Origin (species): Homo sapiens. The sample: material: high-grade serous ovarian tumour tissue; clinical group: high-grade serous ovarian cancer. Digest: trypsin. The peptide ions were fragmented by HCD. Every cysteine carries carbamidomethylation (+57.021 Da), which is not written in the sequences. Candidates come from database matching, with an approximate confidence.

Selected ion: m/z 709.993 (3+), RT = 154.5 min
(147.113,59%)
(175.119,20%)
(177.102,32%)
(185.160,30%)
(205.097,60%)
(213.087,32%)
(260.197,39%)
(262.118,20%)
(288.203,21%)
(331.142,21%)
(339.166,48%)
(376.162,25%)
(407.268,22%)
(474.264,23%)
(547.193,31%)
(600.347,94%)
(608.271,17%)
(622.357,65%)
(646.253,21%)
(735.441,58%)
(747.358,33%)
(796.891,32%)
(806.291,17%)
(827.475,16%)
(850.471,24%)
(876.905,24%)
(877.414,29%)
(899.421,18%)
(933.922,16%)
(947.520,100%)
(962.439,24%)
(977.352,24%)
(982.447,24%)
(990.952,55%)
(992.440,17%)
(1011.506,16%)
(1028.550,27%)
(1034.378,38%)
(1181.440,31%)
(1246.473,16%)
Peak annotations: 147.113 is y1, 260.197 is y2, 407.268 is y3, 622.357 is y6, 735.441 is y7, 850.471 is y8, 947.520 is y9, 474.264 is y9^2+, 747.358 is y13^2+, 796.891 is y14^2+, 876.905 is y15^2+, 933.922 is y16^2+, 962.439 is y17^2+, 990.952 is y18^2+, 205.097 is b2, 262.118 is b3, 376.162 is b4, 1181.440 is b10, 177.102 is a2, 213.087 is int(DP), 547.193 is int(CRDD), 877.414 is y15^2+ isotope
Proposed sequence: FGGNCVCRDDPDLGSAFLK - 99%
Formula: C90H138N26O30S2; Calculated monoisotopic mass: 2126.9514 Da; Share of listed intensity explained: 63%; Backbone bonds with an ion: 13 of 18; Protein: Arf-GAP with SH3 domain, ANK repeat and PH domain-containing protein 2 (ASAP2, O43150); Species: Homo sapiens; Neutral mass: 2126.957 Da; Residues the ladder does not order: C7-D10, G14-A16